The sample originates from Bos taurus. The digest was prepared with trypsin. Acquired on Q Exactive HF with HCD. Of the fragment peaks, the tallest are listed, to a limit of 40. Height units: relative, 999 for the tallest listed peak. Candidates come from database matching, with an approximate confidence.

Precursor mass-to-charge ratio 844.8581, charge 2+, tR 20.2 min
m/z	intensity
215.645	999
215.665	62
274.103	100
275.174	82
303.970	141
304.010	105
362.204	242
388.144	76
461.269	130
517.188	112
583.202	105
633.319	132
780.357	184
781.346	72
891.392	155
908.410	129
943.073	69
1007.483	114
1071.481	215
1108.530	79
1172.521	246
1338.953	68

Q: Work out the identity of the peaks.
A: 275.17 y_2 +QK, 362.20 y_3 +S, 461.27 y_4 +V, 633.32 y_6 +GD, 780.36 y_7 +M[Oxidation], 908.41 y_8 +Q, 1071.48 y_9 +Y, 1172.52 y_10 +T, 274.10 b_3 +SGE, 388.14 b_4 +N, 517.19 b_5 +E, 891.39 y_8-17, 1007.48 y_9-64, 1108.53 y_10-64

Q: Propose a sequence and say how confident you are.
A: SGENETYQM[Oxidation]GDVSQK (almost certain)

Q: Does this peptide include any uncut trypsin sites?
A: Zero.

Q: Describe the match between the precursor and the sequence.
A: Calculated m/z 844.8570 implies an error of +1.2 ppm.